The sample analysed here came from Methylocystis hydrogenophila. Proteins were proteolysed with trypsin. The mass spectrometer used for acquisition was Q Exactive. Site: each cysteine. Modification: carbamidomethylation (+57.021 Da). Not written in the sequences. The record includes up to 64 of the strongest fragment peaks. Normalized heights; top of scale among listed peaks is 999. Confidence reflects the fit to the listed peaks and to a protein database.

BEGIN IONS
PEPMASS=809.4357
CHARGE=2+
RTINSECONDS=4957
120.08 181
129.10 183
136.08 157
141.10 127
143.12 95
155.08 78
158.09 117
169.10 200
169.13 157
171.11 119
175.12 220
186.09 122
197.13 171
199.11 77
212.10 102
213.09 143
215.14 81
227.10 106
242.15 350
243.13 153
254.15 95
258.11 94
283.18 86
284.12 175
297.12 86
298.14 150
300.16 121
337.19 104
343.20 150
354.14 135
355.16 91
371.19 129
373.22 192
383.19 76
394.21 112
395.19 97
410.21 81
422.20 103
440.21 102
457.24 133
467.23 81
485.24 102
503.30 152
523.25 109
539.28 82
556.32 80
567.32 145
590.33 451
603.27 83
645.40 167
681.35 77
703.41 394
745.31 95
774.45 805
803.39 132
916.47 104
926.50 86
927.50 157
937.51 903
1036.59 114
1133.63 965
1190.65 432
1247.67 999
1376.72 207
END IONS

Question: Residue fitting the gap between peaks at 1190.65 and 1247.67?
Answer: That is a gap of 57.02, so it matches glycine (G) (residue mass 57.02).

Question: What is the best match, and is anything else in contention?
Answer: {"AGLEGGPVYALSSQLR": 0.99}

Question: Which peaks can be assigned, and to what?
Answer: 175.12 [y(1)], 503.30 [y(4)], 590.33 [y(5)], 703.41 [y(6)], 774.45 [y(7)], 937.51 [y(8)], 1036.59 [y(9)], 1133.63 [y(10)], 567.32 [y(10)++], 1190.65 [y(11)], 1247.67 [y(12)], 1376.72 [y(13)], 242.15 [b(3)], 371.19 [b(4)], 485.24 [b(6)], 681.35 [b(8)], 158.09 [y(1)-NH3], 410.21 [b(5)-H2O], 467.23 [b(6)-H2O], 343.20 [a(4)], 457.24 [a(6)], 143.12 [int GL-CO], 155.08 [int GP], 169.13 [int PV-CO], 171.11 [int GL], 197.13 [int PV], 212.10 [int GGP], 215.14 [int LE-CO], 243.13 [int LE], 254.15 [int GPV], 300.16 [int GLE], 136.08 [imm(Y)]

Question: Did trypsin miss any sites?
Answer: Zero missed sites.

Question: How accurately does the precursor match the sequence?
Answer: The theoretical m/z is 809.4334, which gives an error of +2.9 ppm.

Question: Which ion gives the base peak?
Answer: m/z 1247.67 corresponds to y(12), i.e. the last 12 residues (GGPVYALSSQLR), charge 1+.